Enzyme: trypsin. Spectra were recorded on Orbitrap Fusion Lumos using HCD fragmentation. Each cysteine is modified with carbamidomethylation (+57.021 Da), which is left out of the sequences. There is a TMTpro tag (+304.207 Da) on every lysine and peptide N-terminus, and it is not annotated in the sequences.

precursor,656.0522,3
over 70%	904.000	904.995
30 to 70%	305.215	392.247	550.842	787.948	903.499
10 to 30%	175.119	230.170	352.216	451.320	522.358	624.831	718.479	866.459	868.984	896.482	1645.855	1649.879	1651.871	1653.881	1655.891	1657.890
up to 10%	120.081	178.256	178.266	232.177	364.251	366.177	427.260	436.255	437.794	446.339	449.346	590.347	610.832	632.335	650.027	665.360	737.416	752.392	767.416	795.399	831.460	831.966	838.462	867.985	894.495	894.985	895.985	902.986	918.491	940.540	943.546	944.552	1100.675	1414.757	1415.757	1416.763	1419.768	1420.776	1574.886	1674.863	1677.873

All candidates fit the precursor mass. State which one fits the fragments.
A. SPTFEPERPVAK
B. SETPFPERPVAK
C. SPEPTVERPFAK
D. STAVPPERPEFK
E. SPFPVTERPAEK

Selected: A, SPTFEPERPVAK. Totals of matched b and y ions: 13 for A, 11 for B, 5 for C, 5 for D and 4 for E.

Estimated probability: 90%
Assigned peaks: 451.32 y1, 522.36 y2, 718.48 y4, 437.79 y5(2+), 1100.68 y7, 550.84 y7(2+), 1574.89 y11, 787.95 y11(2+), 392.25 b1, 590.35 b3, 737.42 b4, 866.46 b5, 624.83 b8(2+), 364.25 a1, 838.46 a5, 120.08 Imm-F, 305.22 tag ion